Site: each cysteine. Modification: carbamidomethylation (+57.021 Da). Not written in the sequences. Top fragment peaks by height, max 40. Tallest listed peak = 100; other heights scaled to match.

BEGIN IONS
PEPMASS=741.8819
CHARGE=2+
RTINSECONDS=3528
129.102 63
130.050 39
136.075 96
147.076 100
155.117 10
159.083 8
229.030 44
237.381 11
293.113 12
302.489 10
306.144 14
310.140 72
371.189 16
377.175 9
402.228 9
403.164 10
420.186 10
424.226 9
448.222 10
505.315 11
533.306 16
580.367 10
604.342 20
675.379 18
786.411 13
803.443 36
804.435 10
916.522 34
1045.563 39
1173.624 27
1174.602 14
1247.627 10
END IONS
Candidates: {"KVAAYAAQLEQYQ": 0.99}
Modified residues: none
Molecular formula: C67H103N17O21
Calculated mass: 1481.7514 Da
Precursor mass error: -1.5 ppm
Bond coverage: 8 of 12
Protein: Beta-soluble NSF attachment protein (NAPB, Q9H115)
Residues: 167-179
Order not fixed by the main ion series: K1-Y5
Interpreted peaks: 130.05 [y1-17] | 136.08 [Imm-Y] | 147.08 [y1] | 293.11 [y2-17] | 306.14 [internal-AAY] | 310.14 [y2] | 371.19 [internal-QLE] | 402.23 [b8^2] | 420.19 [y3-18] | 505.32 [a5] | 533.31 [b5] | 604.34 [b6] | 675.38 [b7] | 786.41 [b8-17] | 803.44 [b8] | 916.52 [b9] | 1045.56 [b10] | 1173.62 [b11]

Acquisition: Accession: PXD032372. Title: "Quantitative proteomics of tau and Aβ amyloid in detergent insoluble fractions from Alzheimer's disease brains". Sample origin: Homo sapiens. Experimental condition: material: frontal cortex; clinical group: Alzheimer's disease. The digesting enzyme was Lys-N. Note that the data were acquired on Orbitrap Eclipse with HCD fragmentation.